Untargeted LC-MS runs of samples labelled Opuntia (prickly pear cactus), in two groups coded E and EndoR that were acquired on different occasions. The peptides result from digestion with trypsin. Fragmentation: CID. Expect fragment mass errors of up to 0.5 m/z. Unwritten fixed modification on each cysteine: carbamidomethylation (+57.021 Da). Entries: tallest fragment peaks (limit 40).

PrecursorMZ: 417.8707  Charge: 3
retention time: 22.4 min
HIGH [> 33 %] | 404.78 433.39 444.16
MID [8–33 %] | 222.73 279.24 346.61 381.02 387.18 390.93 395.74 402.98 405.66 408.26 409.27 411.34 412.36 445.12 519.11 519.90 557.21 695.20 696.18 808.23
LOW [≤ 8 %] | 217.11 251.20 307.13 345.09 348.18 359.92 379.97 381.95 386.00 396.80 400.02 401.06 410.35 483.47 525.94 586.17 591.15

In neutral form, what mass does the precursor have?
The expression (m/z − 1.00728) × 3 evaluates to 1250.590 Da.

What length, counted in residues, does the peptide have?
Number of residues: 11.

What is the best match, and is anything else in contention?
IHEEDAIGPDR (very high, 99%)

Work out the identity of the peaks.
387.18 (y3); 444.16 (y4); 222.73 (y4++); 557.21 (y5); 279.24 (y5++); 251.20 (b2); 695.20 (b6); 348.18 (b6++); 808.23 (b7); 404.78 (b7++); 433.39 (b8++); 395.74 (b7-H2O++); 445.12 (y4 13C); 696.18 (b6 13C)

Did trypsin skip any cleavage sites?
Missed cleavages: none.

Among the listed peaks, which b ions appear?
b2, b6, b7 and b8.

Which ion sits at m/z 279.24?
m/z 279.24, ion y5++, the last 5 residues (IGPDR), charge 2+.